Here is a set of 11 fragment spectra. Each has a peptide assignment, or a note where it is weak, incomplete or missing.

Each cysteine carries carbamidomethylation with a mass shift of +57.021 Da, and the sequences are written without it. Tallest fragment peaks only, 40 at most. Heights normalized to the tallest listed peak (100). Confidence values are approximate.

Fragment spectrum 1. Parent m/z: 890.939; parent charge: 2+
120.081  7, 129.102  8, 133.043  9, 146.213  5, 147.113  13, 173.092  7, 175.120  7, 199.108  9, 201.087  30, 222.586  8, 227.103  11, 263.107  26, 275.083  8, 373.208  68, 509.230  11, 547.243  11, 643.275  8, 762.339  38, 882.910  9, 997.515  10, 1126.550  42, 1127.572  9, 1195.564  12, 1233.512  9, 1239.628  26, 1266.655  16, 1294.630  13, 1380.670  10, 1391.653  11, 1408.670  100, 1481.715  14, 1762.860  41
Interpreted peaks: 147.113 [y1], 373.208 [y3], 1126.550 [y9], 1239.628 [y10], 1481.715 [y12], 201.087 [b2], 1195.564 [b10], 1294.630 [b11], 1408.670 [b12], 129.102 [y1-H2O], 1391.653 [b12-NH3], 173.092 [a2], 1380.670 [a12], 199.108 [internal PE-CO], 227.103 [internal PE], 120.081 [immonium F]
Potential peptides:
1) EAVNQIEEFIVNPEK, carrying a sodium ion in place of a proton (+21.982 Da) at an undetermined site, probability 90%
Observed mass: 1779.863 Da

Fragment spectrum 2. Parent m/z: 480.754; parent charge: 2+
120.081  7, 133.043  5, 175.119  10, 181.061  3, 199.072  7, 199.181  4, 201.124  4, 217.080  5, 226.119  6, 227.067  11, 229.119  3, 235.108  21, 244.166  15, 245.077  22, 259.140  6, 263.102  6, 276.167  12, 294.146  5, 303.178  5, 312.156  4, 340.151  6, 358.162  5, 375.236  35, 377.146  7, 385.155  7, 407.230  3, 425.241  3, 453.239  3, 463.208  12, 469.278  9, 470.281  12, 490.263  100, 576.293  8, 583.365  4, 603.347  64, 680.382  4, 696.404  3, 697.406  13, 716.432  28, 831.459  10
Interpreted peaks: 175.119 [y1], 276.167 [y2], 375.236 [y3], 490.263 [y4], 603.347 [y5], 716.432 [y6], 831.459 [y7], 245.077 [b2], 358.162 [b3], 259.140 [y2-NH3], 407.230 [y7-H2O++], 227.067 [b2-H2O], 340.151 [b3-H2O], 453.239 [b4-H2O], 217.080 [a2], 201.124 [internal VT], 229.119 [internal DL]
Potential peptides:
1) EDLLDVTR, probability 99%
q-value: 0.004
Observed mass: 959.493 Da
Residues the ladder does not order: none

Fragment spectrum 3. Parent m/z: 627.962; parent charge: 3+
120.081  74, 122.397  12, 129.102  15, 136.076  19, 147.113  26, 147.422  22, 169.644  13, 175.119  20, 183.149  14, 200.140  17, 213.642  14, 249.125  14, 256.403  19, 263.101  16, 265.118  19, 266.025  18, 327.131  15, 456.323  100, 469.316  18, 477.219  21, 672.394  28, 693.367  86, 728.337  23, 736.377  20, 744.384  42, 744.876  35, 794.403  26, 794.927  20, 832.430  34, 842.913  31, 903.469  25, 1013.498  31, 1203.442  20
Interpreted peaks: 147.113 [y1], 456.323 [y4], 672.394 [y6], 832.430 [y7], 903.469 [y8], 200.140 [b2], 129.102 [y1-H2O], 120.081 [immonium F]
Potential peptides:
1) AKCEEVFN(+0.98)ACTDPLVK, probability 90%
Observed mass: 1880.864 Da
Residues the ladder does not order: A1-K2, C3-N8, T11-D12, P13-V15

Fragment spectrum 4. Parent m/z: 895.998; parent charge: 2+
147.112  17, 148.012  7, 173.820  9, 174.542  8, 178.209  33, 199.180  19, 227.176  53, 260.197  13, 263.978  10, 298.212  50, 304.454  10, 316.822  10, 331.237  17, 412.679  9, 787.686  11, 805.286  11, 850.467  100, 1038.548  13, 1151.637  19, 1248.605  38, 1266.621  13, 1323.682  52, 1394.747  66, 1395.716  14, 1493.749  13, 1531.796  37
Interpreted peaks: 147.112 [y1], 260.197 [y2], 331.237 [y3], 1038.548 [y10], 1151.637 [y11], 1323.682 [y13], 227.176 [b2], 298.212 [b3], 1248.605 [b13], 1531.796 [b16], 199.180 [a2]
Potential peptides:
1) LLAVAGDLADAESLVALK plus a sodium ion in place of a proton (+21.982 Da), site not determined, probability 90%
Observed mass: 1789.981 Da

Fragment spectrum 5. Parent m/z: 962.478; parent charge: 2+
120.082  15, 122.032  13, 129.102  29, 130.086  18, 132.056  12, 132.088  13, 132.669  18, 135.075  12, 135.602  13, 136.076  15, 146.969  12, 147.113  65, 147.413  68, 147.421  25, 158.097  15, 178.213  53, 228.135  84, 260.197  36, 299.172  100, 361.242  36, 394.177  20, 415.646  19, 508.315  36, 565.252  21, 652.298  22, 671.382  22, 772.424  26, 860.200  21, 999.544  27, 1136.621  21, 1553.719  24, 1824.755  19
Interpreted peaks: 147.113 [y1], 260.197 [y2], 361.242 [y3], 508.315 [y4], 671.382 [y5], 772.424 [y6], 999.544 [y8], 1136.621 [y9], 1553.719 [y12], 228.135 [b2], 299.172 [b3], 129.102 [y1-H2O], 130.086 [y1-NH3], 120.082 [immonium F], 136.076 [immonium Y]
Potential peptides:
1) INAACEQHNITYFTLK with an M+1 precursor, probability 99%
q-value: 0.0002
Observed mass: 1922.941 Da (M+1 peak)
Residues the ladder does not order: I1-N2, C5-Q7, N9-I10

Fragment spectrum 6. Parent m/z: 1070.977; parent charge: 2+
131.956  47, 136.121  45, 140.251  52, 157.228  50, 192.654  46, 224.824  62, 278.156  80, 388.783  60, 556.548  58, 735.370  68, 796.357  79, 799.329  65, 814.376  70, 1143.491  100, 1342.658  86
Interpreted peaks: 278.156 [y2], 735.370 [y6], 799.329 [b8], 1143.491 [b12]
Potential peptides:
1) GTGANCHTTSGVFDTQDLMK with an M+1 precursor, probability 60%
Observed mass: 2139.939 Da (M+1 peak)

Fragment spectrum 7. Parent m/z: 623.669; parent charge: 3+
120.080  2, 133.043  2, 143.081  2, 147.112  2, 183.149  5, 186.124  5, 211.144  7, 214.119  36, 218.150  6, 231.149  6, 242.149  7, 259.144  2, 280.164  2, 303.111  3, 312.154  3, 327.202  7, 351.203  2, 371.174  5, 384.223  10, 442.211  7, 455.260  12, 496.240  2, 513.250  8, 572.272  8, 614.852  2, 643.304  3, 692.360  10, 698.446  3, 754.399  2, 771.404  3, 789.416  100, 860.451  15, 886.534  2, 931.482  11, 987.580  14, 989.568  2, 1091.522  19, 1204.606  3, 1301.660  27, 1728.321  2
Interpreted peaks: 147.112 [y1], 218.150 [y2], 496.240 [y4], 692.360 [y6], 789.416 [y7], 860.451 [y8], 931.482 [y9], 1091.522 [y10], 1204.606 [y11], 1301.660 [y12], 214.119 [b2], 327.202 [b3], 384.223 [b4], 455.260 [b5], 771.404 [y7-H2O], 186.124 [a2], 143.081 [internal AA], 183.149 [internal LP-CO], 211.144 [internal LP], 242.149 [internal LGA], 303.111 [internal CAA], 371.174 [internal PLC], 442.211 [internal PLCA], 513.250 [internal PLCAA], 572.272 [internal PPVYD], 643.304 [internal PPVYDA], 133.043 [immonium C(cam)]
Potential peptides:
1) (+43.01)-AVLGALPLCAAPPVYDAK, probability 85%
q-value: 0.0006
Observed mass: 1867.985 Da
Residues the ladder does not order: A1-V2, P13-V14, Y15-D16

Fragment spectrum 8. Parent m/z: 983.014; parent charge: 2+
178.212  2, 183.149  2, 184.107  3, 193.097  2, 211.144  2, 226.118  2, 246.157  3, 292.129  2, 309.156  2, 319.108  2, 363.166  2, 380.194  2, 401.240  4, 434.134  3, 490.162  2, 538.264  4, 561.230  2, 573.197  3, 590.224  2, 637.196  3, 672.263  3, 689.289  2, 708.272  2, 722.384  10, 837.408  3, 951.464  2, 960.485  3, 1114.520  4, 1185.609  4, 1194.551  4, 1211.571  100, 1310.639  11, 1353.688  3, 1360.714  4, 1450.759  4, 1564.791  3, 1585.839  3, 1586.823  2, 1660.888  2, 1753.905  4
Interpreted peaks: 401.240 [y4], 1360.714 [y13], 1585.839 [y15], 309.156 [b3], 380.194 [b4], 1564.791 [b15], 292.129 [b3-NH3], 363.166 [b4-NH3], 184.107 [a2]
Potential peptides:
1) NPPAPQPAVHIQGQEPLTA, probability 90%
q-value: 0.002
Observed mass: 1964.013 Da
Residues the ladder does not order: N1-P3, P5-Q6, P7-E15, P16-A19

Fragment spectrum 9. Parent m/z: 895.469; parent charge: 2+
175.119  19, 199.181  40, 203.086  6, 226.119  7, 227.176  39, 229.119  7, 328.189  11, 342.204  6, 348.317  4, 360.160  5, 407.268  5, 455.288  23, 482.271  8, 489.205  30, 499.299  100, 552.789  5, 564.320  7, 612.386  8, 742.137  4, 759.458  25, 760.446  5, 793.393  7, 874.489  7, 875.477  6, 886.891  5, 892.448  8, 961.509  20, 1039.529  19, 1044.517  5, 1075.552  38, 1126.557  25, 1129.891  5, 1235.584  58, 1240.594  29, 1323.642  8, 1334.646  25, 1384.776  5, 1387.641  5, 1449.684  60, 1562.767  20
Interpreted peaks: 175.119 [y1], 499.299 [y4], 612.386 [y5], 759.458 [y6], 874.489 [y7], 961.509 [y8], 1075.552 [y9], 1235.584 [y10], 1334.646 [y11], 1449.684 [y12], 1562.767 [y13], 227.176 [b2], 455.288 [b4], 482.271 [y4-NH3], 199.181 [a2], 229.119 [internal LD], 328.189 [internal LDV], 342.204 [internal ILD]
Potential peptides:
1) LILDVCNSDFIPNLR with an M+1 precursor, probability 99%
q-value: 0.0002
Observed mass: 1788.923 Da (M+1 peak)
Residues the ladder does not order: P12-L14

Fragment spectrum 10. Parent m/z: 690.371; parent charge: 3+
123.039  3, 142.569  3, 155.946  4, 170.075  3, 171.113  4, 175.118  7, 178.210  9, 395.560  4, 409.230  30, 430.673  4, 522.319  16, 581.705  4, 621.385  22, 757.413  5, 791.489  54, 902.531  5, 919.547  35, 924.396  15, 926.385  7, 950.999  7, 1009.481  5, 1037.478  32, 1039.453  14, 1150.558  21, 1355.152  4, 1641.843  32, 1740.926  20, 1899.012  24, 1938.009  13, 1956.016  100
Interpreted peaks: 175.118 [y1], 409.230 [y3], 522.319 [y4], 621.385 [y5], 791.489 [y7], 919.547 [y8], 1641.843 [y14], 1740.926 [y15], 1899.012 [y17], 1956.016 [y18], 171.113 [b2], 924.396 [b9], 1037.478 [b10], 1150.558 [b11], 902.531 [y8-NH3], 1938.009 [y18-H2O], 1009.481 [a10]
Potential peptides:
1) IGGTVEDTELIQGLVIPHR and a sodium ion in place of a proton (+21.982 Da), position not fixed by the fragments, probability 90%
Observed mass: 2068.091 Da

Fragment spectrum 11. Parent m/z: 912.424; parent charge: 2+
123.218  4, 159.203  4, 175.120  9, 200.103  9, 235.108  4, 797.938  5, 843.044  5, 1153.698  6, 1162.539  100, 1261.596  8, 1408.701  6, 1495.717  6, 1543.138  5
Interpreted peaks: 175.120 [y1], 1162.539 [y9], 1261.596 [y10], 1408.701 [y11], 1495.717 [y12], 200.103 [b2], 235.108 [internal SF]
Potential peptides:
1) AQESFVPW(+31.99)LSDLEDR, probability 35%
Observed mass: 1822.833 Da

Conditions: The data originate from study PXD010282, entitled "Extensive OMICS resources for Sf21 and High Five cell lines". The study's record names Spodoptera frugiperda and Trichoplusia ni. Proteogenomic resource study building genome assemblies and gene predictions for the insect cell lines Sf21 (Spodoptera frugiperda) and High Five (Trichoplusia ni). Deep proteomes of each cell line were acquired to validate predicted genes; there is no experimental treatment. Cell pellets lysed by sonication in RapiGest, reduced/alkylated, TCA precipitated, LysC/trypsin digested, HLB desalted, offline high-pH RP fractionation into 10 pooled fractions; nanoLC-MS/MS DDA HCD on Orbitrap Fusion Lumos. Enzymatic digestion was performed using trypsin. Charge deconvolution was applied to those fragments whose charge was readable.